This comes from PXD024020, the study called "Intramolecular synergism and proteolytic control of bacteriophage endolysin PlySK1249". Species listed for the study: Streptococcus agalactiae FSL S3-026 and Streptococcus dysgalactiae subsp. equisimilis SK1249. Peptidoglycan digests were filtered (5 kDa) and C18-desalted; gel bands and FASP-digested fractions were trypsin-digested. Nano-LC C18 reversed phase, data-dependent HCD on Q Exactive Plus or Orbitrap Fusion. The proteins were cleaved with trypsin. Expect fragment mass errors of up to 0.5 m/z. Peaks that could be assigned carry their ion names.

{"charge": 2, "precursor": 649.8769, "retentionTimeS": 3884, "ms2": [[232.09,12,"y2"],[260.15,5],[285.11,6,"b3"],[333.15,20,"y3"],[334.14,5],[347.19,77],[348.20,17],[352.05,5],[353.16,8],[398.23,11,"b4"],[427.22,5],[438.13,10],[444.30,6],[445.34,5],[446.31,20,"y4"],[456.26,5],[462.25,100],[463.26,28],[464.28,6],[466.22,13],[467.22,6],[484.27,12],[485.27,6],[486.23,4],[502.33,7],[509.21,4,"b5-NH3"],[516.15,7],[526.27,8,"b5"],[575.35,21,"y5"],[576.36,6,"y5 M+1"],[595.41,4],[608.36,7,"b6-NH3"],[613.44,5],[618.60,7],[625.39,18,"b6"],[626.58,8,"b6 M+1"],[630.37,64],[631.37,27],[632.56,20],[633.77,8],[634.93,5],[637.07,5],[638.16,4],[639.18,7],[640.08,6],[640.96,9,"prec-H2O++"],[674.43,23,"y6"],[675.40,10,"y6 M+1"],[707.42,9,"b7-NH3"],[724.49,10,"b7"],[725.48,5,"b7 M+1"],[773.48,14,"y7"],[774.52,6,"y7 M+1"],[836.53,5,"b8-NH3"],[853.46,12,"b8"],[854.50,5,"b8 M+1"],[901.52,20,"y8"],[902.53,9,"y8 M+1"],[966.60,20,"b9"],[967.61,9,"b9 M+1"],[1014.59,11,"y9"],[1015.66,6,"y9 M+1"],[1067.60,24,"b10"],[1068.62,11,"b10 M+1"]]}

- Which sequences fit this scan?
  GNILQVVEITGR
Probability: 0.99
Runners-up: none close

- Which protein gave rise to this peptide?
  5'-nucleotidase (yhcR, A0A8B4RCY6, Streptococcus agalactiae), residues 442 to 453 (other genes whose proteins hold it: 2).

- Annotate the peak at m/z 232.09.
  The ion y2 accounts for m/z 232.09: the last 2 residues (GR), charge 1+.

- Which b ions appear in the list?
  b3, b4, b5, b6, b7, b8, b9 and b10.